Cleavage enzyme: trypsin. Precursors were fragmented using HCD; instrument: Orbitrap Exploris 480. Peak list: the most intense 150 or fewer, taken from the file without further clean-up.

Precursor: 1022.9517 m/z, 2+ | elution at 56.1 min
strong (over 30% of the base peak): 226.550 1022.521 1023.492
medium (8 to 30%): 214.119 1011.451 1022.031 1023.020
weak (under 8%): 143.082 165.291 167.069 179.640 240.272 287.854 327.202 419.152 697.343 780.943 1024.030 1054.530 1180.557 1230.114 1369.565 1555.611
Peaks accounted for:
697.343,y_6
1011.451,y_10
1369.565,y_14
1555.611,y_16
143.082,b_2
214.119,b_3
327.202,b_4
Top hit: AAALYDAGDDAGAGEYANMAK
ID confidence: 0.90
Other candidates: none close
Modifications: none; Elemental formula: C86H129N23O33S; Calculated monoisotopic mass: 2043.8844 Da; Cleavages seen: 7 of 20; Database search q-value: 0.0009; Precursor neutral mass: 2043.889 Da